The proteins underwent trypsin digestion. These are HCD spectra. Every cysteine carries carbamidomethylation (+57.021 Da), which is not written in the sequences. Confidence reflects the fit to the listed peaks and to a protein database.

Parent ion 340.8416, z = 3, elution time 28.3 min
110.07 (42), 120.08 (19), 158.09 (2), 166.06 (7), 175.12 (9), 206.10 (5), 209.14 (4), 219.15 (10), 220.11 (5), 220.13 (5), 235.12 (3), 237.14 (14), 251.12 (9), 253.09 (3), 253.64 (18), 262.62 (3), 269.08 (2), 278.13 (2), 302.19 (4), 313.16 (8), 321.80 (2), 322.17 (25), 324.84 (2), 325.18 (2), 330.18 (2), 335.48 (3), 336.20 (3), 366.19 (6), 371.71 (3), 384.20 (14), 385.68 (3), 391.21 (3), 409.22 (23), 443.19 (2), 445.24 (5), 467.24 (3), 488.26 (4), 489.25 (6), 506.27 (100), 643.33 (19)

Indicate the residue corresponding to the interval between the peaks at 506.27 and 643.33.
The spacing comes out at 137.06. That corresponds to histidine (H), residue mass 137.06.

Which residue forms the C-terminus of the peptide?
The residue is arginine (R).

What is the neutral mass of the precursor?
The value is 1019.503 Da, the product of (m/z − 1.00728) and 3.

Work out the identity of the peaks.
- imm H, 110.07
- imm F, 120.08
- y1-NH3+, 158.09
- y1+, 175.12
- internal VH-CO, 209.14
- internal HP, 235.12
- internal VH, 237.14
- a2+, 251.12
- y4++, 253.64
- y5-H2O++, 313.16
- y5++, 322.17
- y6++, 371.71
- internal FVH, 384.20
- y3-H2O+, 391.21
- y3+, 409.22
- y7++, 445.24
- y4-H2O+, 488.26
- y4-NH3+, 489.25
- y4+, 506.27
- y5+, 643.33

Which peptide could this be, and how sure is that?
MFVHPSFR, probability 99%

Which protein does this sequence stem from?
Protein TANC2 (TANC2, Q9HCD6), residues 761 to 768.